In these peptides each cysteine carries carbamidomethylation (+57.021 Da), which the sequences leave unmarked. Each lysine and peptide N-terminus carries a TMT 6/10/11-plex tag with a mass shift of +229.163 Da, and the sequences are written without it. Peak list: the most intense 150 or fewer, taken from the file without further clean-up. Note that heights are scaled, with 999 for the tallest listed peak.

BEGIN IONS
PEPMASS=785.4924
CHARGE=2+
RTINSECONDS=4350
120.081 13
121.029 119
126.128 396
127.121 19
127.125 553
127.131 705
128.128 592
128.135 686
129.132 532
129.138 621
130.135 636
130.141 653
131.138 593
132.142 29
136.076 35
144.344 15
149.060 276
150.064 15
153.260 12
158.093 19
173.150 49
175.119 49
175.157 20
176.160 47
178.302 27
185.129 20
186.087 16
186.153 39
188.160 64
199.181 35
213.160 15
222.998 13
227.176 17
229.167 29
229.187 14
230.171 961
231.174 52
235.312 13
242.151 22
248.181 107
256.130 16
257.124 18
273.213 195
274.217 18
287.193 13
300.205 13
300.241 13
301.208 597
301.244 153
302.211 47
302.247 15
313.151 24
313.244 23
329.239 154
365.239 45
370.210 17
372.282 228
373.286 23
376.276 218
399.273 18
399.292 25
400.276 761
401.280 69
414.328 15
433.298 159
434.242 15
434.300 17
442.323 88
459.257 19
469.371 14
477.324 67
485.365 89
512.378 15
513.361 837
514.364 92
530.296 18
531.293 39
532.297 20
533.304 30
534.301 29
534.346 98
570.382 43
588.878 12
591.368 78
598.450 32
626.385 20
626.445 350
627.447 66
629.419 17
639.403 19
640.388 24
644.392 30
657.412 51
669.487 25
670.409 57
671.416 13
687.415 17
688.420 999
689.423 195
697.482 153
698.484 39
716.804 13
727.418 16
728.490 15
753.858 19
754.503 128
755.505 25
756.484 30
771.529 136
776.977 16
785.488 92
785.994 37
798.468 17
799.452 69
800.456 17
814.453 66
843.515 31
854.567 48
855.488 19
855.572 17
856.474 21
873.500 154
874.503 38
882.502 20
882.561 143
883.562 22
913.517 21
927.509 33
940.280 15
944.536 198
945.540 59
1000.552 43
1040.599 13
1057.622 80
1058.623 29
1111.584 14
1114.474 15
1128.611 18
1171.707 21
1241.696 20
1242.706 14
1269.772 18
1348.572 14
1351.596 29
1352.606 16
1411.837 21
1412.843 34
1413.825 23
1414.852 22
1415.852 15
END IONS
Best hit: AVLIAGQPGTGK
Estimated confidence: almost certain, 99%
Formula: C65[13C]8H126N16[15N]2O19; Precursor error: +3.0 ppm; Cleavages seen: 11 of 11; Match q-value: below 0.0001; Protein match: RuvB-like 2 (Ruvbl2, Q9WTM5)
Identified fragments: 376.276 is y(1)+; 433.298 is y(2)+; 534.346 is y(3)+; 591.368 is y(4)+; 688.420 is y(5)+; 873.500 is y(7)+; 944.536 is y(8)+; 1057.622 is y(9)+; 1269.772 is y(11)+; 301.208 is b(1)+; 400.276 is b(2)+; 513.361 is b(3)+; 626.445 is b(4)+; 697.482 is b(5)+; 754.503 is b(6)+; 882.561 is b(7)+; 670.409 is y(5)-H2O+; 798.468 is y(6)-H2O+; 799.452 is y(6)-NH3+; 855.488 is y(7)-H2O+; 856.474 is y(7)-NH3+; 927.509 is y(8)-NH3+; 1040.599 is y(9)-NH3+; 626.385 is y(11)-H2O++; 273.213 is a(1)+; 372.282 is a(2)+; 485.365 is a(3)+; 598.450 is a(4)+; 669.487 is a(5)+; 854.567 is a(7)+; 776.977 is precursor-NH3++; 785.488 is precursor++; 158.093 is int. GQ-CO; 185.129 is int. IA; 186.087 is int. GQ; 199.181 is int. LI-CO; 213.160 is int. VL; 227.176 is int. LI; 242.151 is int. IAG; 256.130 is int. PGT; 257.124 is int. AGQ; 313.151 is int. PGTG; 370.210 is int. IAGQ; 230.171 is whole tag; 126.128 is reporter; 127.121 is reporter; 127.125 is reporter; 127.131 is reporter; 128.128 is reporter; 128.135 is reporter; 129.132 is reporter; 129.138 is reporter; 130.135 is reporter; 130.141 is reporter; 131.138 is reporter; 132.142 is reporter isotope; 231.174 is whole tag isotope; 274.217 is a(1)+ isotope; 302.211 is b(1)+ isotope; 373.286 is a(2)+ isotope; 401.280 is b(2)+ isotope; 434.300 is y(2)+ isotope; 514.364 is b(3)+ isotope; 627.447 is b(4)+ isotope; 671.416 is y(5)-H2O+ isotope; 689.423 is y(5)+ isotope; 698.484 is b(5)+ isotope; 755.505 is b(6)+ isotope; 785.994 is precursor++ isotope; 800.456 is y(6)-NH3+ isotope; 855.572 is a(7)+ isotope; 874.503 is y(7)+ isotope; 883.562 is b(7)+ isotope; 945.540 is y(8)+ isotope; 1058.623 is y(9)+ isotope
Likely interfering peptide: VIQSVSSYTK [z=2] - 442.323 is b(2)+; 477.324 is y(2)+; 570.382 is b(3)+; 640.388 is y(3)+; 657.412 is b(4)+; 727.418 is y(4)+; 756.484 is b(5)+; 814.453 is y(5)+; 843.515 is b(6)+; 913.517 is y(6)+; 1000.552 is y(7)+; 1128.611 is y(8)+; 1241.696 is y(9)+

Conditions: Taxon: Mus musculus. Recorded for this sample: material: spinal cord, Triton X-100 insoluble fraction; extract: 0.5% Triton X-100 insoluble fraction. Digestion: trypsin. Instrument | Orbitrap Fusion Lumos.